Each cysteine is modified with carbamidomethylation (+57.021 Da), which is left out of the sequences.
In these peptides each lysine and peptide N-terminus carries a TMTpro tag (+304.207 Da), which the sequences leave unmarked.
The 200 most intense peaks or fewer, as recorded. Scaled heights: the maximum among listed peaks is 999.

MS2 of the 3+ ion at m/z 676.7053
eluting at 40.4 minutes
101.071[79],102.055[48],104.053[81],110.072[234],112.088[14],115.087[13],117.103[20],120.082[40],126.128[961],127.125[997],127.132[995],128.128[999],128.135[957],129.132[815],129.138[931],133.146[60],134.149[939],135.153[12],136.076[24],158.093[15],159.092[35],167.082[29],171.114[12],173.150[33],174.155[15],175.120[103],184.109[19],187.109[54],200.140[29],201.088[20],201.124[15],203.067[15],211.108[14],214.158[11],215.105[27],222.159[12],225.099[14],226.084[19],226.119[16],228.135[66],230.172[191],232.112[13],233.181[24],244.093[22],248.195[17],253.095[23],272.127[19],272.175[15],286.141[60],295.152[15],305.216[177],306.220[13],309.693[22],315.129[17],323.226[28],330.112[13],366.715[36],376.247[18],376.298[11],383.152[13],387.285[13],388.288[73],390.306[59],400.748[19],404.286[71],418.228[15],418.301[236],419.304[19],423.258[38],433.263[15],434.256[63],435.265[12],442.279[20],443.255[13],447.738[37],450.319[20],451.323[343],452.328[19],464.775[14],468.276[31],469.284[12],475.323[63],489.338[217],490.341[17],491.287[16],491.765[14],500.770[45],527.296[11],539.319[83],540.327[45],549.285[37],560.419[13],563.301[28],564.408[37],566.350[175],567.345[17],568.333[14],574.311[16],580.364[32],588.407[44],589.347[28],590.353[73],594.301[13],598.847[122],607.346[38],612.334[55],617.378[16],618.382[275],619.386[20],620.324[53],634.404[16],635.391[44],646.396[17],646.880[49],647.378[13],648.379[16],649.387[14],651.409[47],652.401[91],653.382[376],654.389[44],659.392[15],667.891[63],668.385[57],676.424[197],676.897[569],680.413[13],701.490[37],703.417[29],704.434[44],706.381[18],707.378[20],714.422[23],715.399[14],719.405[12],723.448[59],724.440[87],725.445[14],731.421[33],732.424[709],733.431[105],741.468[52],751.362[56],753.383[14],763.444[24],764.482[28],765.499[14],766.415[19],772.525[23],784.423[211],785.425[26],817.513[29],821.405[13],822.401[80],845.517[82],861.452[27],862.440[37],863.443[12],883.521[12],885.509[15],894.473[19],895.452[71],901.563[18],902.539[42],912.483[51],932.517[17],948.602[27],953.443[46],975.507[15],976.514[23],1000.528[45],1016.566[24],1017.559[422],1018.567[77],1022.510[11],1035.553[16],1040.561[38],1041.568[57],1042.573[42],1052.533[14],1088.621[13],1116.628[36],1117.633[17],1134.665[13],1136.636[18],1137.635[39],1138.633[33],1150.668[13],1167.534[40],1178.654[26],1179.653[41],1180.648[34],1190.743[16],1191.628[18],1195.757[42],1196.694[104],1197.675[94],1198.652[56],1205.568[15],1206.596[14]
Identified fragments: {"451.323": "y(1) +K", "566.350": "y(2) +D", "653.382": "y(3) +S", "784.423": "y(4) +M", "912.483": "y(5) +Q", "418.301": "b(1) +I", "489.338": "b(2) +A", "618.382": "b(3) +E", "732.424": "b(4) +N", "845.517": "b(5) +L", "902.539": "b(6) +G", "1017.559": "b(7) +D", "1116.628": "b(8) +V", "766.415": "y(4)-H2O", "894.473": "y(5)-H2O", "895.452": "y(5)-NH3", "447.738": "y(5)-H2O²⁺", "715.399": "b(4)-NH3", "885.509": "b(6)-NH3", "1000.528": "b(7)-NH3", "390.306": "a(1)", "704.434": "a(4)", "817.513": "a(5)", "171.114": "LG internal", "187.109": "DV-CO internal", "200.140": "NL-CO internal", "201.088": "AE internal", "203.067": "SD internal", "215.105": "DV internal", "226.084": "EN-H2O internal", "228.135": "NL internal", "244.093": "EN internal", "272.127": "GDV internal", "286.141": "LGD internal", "315.129": "AEN internal", "101.071": "immonium Q", "102.055": "immonium E", "104.053": "immonium M", "305.216": "intact tag", "126.128": "reporter ion", "127.125": "reporter ion", "127.132": "reporter ion", "128.128": "reporter ion", "128.135": "reporter ion", "129.132": "reporter ion", "129.138": "reporter ion", "133.146": "reporter ion", "134.149": "reporter ion", "135.153": "reporter ion", "306.220": "intact tag isotope", "419.304": "b(1) isotope", "452.328": "y(1) isotope", "490.341": "b(2) isotope", "619.386": "b(3) isotope", "654.389": "y(3) isotope", "733.431": "b(4) isotope", "785.425": "y(4) isotope", "1018.567": "b(7) isotope", "1117.633": "b(8) isotope"}
Suggested sequence: IAENLGDVQMSDK
Reliability: 99%
Modifications: only the fixed ones; Theoretical neutral mass: 2027.0854 Da; Error: +4.3 ppm; Explained intensity: 70%; Source protein: Mitochondrial disaggregase (Clpb, Q60649); Observed mass: 2027.094 Da
Apparently also in the isolation window: EDAMAMVDHCLK [z=3] - b(2) 549.285, y(2) 564.408, b(3) 620.324, y(3) 724.440, b(4) 751.362, b(5) 822.401, b(6) 953.443, b(8) 1167.534

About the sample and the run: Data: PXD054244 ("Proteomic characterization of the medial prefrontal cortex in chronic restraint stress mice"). Source organism: Mus musculus. Recorded for this sample: material: medial prefrontal cortex. Digest: trypsin. The data come from Orbitrap Fusion Lumos.